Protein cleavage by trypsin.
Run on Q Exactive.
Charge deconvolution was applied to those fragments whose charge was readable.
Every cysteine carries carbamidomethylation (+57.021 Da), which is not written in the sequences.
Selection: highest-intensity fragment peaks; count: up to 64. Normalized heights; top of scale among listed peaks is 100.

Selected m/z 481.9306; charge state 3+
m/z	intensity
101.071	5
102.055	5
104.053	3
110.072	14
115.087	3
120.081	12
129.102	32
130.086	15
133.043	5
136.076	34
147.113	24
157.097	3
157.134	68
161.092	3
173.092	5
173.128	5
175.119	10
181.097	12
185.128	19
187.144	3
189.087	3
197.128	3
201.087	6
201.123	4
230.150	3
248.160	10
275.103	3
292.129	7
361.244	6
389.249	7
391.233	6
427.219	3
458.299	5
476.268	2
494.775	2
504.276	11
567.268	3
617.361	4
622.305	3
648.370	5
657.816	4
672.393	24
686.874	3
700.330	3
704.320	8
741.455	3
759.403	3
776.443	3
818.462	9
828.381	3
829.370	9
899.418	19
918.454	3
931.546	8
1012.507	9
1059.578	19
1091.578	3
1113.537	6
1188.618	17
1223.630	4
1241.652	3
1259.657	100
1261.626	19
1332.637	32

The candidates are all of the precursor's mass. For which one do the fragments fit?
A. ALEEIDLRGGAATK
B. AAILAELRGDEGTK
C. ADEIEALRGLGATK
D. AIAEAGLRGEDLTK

D, AIAEAGLRGEDLTK. b and y ion matches: 6 for A, 4 for B, 3 for C and 10 for D.

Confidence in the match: confident
Labelled peaks: 102.055 (imm E), 129.102 (y(1)-18), 130.086 (y(1)-17), 147.113 (y(1)), 157.134 (a(2)), 173.092 (internal-AE-28), 185.128 (b(2)), 201.087 (internal-AE), 230.150 (y(2)-18), 248.160 (y(2)), 361.244 (y(3)), 476.268 (y(4)), 494.775 (y(9)^2+), 686.874 (y(13)^2+), 1059.578 (y(10)), 1188.618 (y(11)), 1241.652 (y(12)-18), 1259.657 (y(12))